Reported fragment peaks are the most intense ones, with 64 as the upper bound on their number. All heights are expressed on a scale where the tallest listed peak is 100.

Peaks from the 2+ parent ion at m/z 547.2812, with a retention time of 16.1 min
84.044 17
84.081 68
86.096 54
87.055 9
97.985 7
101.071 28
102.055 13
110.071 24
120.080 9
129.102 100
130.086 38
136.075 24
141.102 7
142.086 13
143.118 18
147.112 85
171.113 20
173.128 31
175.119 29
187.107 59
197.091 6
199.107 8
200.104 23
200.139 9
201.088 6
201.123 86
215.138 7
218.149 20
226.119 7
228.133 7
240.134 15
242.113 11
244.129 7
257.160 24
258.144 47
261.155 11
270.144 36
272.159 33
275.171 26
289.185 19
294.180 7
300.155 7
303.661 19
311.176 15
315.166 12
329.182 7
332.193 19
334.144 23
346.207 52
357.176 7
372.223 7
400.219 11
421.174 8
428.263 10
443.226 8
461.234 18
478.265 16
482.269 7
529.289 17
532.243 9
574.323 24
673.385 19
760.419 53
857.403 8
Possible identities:
* M[Oxidation]K[Carboxymethyl]SVIENAK	75%
What each peak is: 129.102 y_1-H2O+, 201.123 y_2-NH3+, 147.112 y_1+, 84.081 imm K-NH3, 86.096 imm L/I, 760.419 y_7+, 130.086 y_1-NH3+, 270.144 b_2-CH4SO+, 574.323 y_5+, 334.144 b_2+, 218.149 y_2+, 332.193 y_3+, 673.385 y_6+, 461.234 y_4+, 84.044 imm E-H2O, 102.055 imm E, 315.166 y_3-NH3+, 200.139 y_2-H2O+, 87.055 imm N, 421.174 b_3+, 443.226 y_4-H2O+, 357.176 b_3-CH4SO+

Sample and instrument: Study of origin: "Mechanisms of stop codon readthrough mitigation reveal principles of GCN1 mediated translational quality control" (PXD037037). Species in the dataset: Caenorhabditis elegans and Homo sapiens. The digesting enzyme was trypsin. Fragmentation by HCD; spectra measured on Q Exactive HF.